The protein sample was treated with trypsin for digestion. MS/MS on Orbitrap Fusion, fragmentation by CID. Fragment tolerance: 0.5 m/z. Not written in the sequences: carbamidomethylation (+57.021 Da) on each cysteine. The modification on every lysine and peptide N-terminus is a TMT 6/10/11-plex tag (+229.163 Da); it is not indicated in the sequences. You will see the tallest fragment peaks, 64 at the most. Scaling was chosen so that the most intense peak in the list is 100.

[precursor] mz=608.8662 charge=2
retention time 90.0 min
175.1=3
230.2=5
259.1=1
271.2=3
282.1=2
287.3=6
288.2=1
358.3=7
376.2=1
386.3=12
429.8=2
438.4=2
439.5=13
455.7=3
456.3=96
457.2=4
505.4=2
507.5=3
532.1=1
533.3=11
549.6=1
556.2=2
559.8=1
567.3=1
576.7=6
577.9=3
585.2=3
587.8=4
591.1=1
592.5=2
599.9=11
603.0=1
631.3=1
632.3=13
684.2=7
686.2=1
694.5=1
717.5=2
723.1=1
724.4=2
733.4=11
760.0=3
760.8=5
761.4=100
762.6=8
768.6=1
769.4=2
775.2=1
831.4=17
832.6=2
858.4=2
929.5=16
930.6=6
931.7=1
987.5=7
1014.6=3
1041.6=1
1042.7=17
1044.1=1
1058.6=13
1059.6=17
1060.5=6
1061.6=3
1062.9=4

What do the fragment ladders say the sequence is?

Precursor m/z = 608.8662, charge = 2+, neutral mass = 1215.718 Da.

The y series is read from the C-terminus and starts from water plus a proton (19.018):
y1 175.1: +156.1 = R
y? 456.3: +281.2 = residues left unassigned
y? 585.2: +128.9 = E
y? 684.2: +99.0 = V
y? 831.4: +147.2 = F
Step from the final y ion to the whole peptide (MH+): 385.3 = a gap that may be R, or G + V, after taking off the terminal +229.16 (this step gives no order)

b series read N-terminus first; origin at a proton (1.007):
b1 287.3: +286.3 = G with the terminal +229.16
b2 386.3: +99.0 = V
b3 533.3: +147.0 = F
b4 632.3: +99.0 = V
b5 761.4: +129.1 = E
b7 929.5: +168.1 = a gap that may be A + P (this step gives no order)
b8 1042.7: +113.2 = L/I
Spacing between the final b ion and MH+ minus water: 156.0 = R

Combined: GVFVE{168.1}LR. These steps give only the mass of each gap. L = Leu or Ile.

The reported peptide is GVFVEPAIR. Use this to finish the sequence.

The gap of 168.1 is PA, calculated 168.090.
Whole peptide: calculated 1215.718 Da, measured 1215.718.

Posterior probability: 0.99
Labelled peaks:
761.4: b5
456.3: y4
831.4: y7
1042.7: b8
929.5: b7
632.3: b4
386.3: b2
599.9: precursor-H2O++
533.3: b3
733.4: a5
762.6: b5 isotope
358.3: a2
684.2: y6
287.3: b1
457.2: y4 isotope
1014.6: a8
175.1: y1
585.2: y5
271.2: y2-NH3
505.4: a3